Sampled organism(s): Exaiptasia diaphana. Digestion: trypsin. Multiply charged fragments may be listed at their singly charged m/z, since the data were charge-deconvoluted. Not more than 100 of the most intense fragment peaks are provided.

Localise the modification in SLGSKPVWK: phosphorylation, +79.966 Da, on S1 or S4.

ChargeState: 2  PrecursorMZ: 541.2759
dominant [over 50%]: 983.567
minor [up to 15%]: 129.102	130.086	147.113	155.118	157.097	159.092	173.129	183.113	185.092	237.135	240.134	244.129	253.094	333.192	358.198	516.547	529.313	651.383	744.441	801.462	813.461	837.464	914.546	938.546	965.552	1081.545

A modification at S1 accounts for y6 at 744.441, y7 at 801.462 and y8 at 914.546, whereas one at S4 does not. Site: S1. Peptide: S[+79.9663]LGSKPVWK.

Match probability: 99%
Marked peaks: y1-H2O = 129.10, y1-NH3 = 130.09, y1 = 147.11, imm. W = 159.09, b2-H3PO4 = 183.11, b3-H3PO4 = 240.13, a2 = 253.09, y2 = 333.19, y4 = 529.31, b7-H3PO4 = 651.38, y6 = 744.44, y7 = 801.46, b8-H3PO4 = 837.46, y8 = 914.55, p = 1081.55